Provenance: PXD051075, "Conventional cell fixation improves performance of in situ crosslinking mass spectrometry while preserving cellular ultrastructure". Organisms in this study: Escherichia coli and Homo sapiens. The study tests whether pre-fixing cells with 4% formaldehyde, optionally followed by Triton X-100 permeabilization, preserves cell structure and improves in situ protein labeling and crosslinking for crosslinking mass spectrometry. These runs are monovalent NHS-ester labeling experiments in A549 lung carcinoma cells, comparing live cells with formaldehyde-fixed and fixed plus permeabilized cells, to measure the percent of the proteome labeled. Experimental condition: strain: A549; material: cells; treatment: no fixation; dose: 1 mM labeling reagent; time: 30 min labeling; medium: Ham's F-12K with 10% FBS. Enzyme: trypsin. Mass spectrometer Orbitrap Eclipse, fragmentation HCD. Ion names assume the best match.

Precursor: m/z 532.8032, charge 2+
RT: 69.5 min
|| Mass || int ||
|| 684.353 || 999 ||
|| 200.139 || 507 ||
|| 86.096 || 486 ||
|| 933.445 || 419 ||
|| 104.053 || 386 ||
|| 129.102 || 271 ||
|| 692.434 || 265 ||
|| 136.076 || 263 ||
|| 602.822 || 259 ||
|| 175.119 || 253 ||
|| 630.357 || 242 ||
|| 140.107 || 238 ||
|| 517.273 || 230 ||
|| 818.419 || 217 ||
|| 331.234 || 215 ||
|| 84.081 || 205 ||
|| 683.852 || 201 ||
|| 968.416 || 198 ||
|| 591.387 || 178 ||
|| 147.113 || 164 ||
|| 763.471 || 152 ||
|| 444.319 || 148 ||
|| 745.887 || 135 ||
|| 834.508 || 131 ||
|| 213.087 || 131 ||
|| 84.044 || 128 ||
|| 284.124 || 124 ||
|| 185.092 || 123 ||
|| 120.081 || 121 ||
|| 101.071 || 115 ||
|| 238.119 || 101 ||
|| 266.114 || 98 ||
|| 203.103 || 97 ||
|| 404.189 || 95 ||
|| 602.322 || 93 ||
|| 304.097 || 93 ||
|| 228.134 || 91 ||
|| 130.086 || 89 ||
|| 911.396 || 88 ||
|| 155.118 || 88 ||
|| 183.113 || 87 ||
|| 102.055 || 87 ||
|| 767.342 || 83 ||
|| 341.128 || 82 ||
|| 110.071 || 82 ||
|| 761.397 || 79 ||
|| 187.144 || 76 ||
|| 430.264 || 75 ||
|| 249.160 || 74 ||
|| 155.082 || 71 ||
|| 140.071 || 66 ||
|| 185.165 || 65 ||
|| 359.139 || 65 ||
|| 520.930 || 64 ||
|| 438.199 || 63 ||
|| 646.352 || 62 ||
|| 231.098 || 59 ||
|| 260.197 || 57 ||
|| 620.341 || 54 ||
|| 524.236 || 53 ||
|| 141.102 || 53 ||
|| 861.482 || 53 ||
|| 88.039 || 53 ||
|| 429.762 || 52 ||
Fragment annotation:
147.11,y1 +K
331.23,y2 +K[+56.0262]
444.32,y3 +L
591.39,y4 +F
692.43,y5 +T
763.47,y6 +A
834.51,y7 +A
231.10,b2 +ET
129.10,y1-H2O
130.09,y1-NH3
213.09,b2-H2O
284.12,b3-H2O
102.06,a1
203.10,a2
84.04,imm(E-H2O)
84.08,imm(K-NH3)
86.10,imm(L/I)
120.08,imm(F)
Sequences that fit:
  ETAATFLK[+56.0262]K (confidence 0.90)
Formula: C49H81N11O15 | Monoisotopic mass: 1063.5914 Da | Explained intensity: 30% | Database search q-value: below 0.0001 | Protein's organism: Homo sapiens | Observed mass: 1063.592 Da